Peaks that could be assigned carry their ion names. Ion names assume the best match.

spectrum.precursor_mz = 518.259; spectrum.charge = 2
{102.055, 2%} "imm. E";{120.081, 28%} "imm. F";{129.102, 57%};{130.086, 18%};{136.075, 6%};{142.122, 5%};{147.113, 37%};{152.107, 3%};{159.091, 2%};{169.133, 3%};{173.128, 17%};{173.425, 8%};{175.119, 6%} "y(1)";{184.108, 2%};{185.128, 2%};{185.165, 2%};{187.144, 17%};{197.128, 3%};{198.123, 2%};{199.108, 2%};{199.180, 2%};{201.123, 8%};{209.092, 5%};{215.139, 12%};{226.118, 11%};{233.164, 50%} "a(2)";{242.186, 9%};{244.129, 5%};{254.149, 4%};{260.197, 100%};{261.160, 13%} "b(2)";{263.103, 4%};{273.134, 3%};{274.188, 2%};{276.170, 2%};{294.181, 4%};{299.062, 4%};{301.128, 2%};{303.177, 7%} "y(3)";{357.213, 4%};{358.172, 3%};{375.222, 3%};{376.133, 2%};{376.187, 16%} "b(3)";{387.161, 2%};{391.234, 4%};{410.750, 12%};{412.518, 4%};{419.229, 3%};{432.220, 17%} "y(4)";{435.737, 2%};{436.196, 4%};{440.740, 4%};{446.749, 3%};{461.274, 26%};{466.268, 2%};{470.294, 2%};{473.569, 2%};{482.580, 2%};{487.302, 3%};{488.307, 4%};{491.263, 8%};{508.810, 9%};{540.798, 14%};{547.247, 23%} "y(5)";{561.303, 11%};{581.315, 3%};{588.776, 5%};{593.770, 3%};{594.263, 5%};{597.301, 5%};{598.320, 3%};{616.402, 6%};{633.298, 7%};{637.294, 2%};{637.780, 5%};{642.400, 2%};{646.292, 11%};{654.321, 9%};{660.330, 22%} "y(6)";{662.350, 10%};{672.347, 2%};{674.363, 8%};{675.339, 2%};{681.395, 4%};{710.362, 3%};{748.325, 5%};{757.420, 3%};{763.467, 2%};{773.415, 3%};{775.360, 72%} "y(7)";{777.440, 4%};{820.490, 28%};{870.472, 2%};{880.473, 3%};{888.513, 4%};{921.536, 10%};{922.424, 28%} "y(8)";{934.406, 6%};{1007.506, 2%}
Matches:
  IFDIDEGAR, 99%
Formula: C45H70N12O16
Source protein: Aminopeptidase (WMQ36_29340, A0ABV1DHB9)
Order not fixed by the main ion series: G7-A8
Apparently also in the isolation window: LTGFKIDIK (2+, m/z 517.82): y(1) 147.113, b(2) 215.139, y(2) 260.197, y(3) 375.222, b(4) 419.229, y(4) 488.307, y(5) 616.402, y(6) 763.467, y(7) 820.490, b(8) 888.513, y(8) 921.536

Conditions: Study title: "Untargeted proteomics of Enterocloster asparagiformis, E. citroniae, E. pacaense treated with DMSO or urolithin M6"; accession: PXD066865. Anaerobic cultures treated 4 h with 50 µM urolithin M6 or DMSO; cells pelleted, PBS-washed, sonicated in Tris/NaCl lysis buffer with protease inhibitors; soluble proteins analysed by untargeted LC-MS/MS on an Orbitrap Fusion. Experimental condition: material: cell lysate; treatment: vehicle (DMSO); time: 4 h. The protease used was trypsin. Tandem mass spectra were obtained on Orbitrap Fusion.